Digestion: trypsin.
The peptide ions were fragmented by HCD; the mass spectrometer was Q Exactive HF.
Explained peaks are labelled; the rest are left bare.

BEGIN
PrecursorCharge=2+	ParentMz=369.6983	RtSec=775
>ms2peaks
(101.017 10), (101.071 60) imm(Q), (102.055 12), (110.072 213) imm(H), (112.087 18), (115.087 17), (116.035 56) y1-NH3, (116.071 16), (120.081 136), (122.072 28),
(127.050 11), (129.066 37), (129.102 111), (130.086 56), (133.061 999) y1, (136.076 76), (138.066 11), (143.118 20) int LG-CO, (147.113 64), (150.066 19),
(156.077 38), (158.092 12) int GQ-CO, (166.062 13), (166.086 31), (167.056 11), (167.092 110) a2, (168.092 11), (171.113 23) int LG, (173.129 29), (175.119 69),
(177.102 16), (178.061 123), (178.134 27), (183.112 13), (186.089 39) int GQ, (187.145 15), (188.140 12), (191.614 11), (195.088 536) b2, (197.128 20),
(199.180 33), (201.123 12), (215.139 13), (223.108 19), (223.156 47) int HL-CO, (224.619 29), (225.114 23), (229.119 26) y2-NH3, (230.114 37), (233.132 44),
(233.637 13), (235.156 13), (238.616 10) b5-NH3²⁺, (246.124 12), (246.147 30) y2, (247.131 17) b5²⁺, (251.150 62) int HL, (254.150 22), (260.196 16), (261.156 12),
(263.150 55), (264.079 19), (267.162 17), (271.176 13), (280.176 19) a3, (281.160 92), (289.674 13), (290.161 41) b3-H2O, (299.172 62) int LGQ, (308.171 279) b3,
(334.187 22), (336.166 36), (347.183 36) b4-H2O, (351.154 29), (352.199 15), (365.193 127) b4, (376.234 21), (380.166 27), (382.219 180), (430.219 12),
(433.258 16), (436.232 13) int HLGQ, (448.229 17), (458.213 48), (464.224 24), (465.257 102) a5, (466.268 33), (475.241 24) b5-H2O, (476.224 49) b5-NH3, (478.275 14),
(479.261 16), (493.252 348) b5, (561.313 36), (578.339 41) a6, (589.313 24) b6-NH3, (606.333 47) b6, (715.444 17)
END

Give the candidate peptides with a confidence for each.
GHLGQIN [strong, 90%]

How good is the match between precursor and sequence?
Computed m/z 369.6983, giving 0.0 ppm error.

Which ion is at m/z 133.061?
The ion y1 gives the peak at m/z 133.061; it corresponds to the last residue (N), charge 1+.

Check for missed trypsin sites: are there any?
None.